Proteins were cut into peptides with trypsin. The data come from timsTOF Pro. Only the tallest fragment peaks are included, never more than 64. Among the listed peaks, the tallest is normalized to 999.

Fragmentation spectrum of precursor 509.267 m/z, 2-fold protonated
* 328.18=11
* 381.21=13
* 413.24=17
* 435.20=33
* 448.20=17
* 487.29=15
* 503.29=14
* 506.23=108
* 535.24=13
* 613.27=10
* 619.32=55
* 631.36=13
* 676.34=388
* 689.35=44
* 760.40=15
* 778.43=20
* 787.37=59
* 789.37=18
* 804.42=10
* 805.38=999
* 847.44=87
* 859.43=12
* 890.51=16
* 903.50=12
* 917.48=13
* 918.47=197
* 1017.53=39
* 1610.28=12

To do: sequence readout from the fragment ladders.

For precursor m/z 509.267 and charge 2+: neutral mass 1016.519 Da.

y ladder, read from the C-terminal end, beginning with water plus a proton (19.018):
y(n) 435.20: +416.18 = an unassigned stretch
y(n) 506.23: +71.03 = A
y(n) 619.32: +113.09 = L/I
y(n) 676.34: +57.02 = G
y(n) 805.38: +129.04 = E
y(n) 918.47: +113.09 = L/I
What is left from the last y ion to MH+: 99.06 = V

Combined: VLEGLA{416.18}. These steps give only the mass of each gap. L is written for L/I.

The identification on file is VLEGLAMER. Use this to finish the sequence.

416.18 Da is MER, whose residues add up to 416.184.
The peptide's calculated mass is 1016.532 Da.

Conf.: high
Explained peaks: 381.21: b4-H2O+, 413.24: int(LEGL), 435.20: y3+, 506.23: y4+, 619.32: y5+, 676.34: y6+, 787.37: y7-H2O+, 805.38: y7+, 918.47: y8+, 1017.53: p+